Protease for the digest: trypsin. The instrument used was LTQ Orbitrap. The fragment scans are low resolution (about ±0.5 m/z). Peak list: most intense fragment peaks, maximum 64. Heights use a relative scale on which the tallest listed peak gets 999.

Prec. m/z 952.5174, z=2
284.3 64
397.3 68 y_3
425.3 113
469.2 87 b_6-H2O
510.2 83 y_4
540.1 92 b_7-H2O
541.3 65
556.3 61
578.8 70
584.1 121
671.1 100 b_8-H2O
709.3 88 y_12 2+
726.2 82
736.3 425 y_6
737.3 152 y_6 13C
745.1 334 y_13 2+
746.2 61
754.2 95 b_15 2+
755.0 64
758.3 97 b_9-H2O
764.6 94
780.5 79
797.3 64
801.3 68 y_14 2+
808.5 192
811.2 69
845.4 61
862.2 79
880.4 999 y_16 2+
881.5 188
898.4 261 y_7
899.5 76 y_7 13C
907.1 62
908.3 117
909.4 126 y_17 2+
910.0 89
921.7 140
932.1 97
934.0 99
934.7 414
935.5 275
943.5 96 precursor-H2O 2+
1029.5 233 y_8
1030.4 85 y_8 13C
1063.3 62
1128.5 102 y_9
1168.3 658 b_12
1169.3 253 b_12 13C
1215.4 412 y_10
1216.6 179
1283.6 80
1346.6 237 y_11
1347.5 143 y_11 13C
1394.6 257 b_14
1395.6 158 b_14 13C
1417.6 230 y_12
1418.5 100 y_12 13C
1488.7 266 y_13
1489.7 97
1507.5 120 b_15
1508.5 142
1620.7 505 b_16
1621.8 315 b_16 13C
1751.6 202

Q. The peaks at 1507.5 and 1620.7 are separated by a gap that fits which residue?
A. The gap is 113.2, which matches leucine or isoleucine (L/I), residue mass 113.1.

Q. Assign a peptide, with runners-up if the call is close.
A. SGTGIAAMSVMR(+6.02)PELIMK(+6.02)
Certainty: 0.99

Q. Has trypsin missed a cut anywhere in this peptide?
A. None were missed.